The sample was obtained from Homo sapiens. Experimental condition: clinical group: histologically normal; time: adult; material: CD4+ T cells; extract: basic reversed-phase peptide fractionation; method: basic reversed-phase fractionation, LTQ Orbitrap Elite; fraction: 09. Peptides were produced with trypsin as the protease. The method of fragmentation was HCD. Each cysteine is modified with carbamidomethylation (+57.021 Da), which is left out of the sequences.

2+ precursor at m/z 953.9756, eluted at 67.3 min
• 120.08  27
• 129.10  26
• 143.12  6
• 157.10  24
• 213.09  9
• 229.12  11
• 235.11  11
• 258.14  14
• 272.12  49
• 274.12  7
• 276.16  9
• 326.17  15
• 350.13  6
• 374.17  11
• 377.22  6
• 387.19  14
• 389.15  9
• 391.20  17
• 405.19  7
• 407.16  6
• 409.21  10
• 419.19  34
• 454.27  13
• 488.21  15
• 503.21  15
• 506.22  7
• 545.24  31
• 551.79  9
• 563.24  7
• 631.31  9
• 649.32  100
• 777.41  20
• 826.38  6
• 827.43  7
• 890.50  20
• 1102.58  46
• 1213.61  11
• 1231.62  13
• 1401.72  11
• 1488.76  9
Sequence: (carb)-LDFSGIEPDIKPFEEK, probability 99%
Molecular formula: C87H131N19O29
Mass error: +0.3 ppm
Intensity explained: 92%
Backbone bonds with an ion: 12 of 15
Source protein: Dedicator of cytokinesis protein 11 (DOCK11, Q5JSL3)
Protein positions: 347-362
Order not shown by the fragments: P8-D9, P12-F13, E15-K16
Matched peaks: 649.32 y5 | 272.12 b2 | 1102.58 y9 | 419.19 b3 | 545.24 b5-18 | 120.08 immonium F | 129.10 a1 | 157.10 b1 | 890.50 y7 | 777.41 y6 | 391.20 a3 | 488.21 b4-18 | 326.17 PDI internal | 503.21 PFEE internal | 387.19 y3-18 | 258.14 y2-18 | 454.27 PDIK internal | 1231.62 y10 | 235.11 FS internal | 1213.61 y10-18 | 1401.72 y12 | 374.17 PFE internal | 229.12 DI internal | 276.16 y2 | 213.09 PD internal | 551.79 y9^2 | 1488.76 y13 | 631.31 y5-18 | 563.24 b5 | 506.22 b4 | 405.19 y3 | 350.13 DFS internal | 407.16 DFSG internal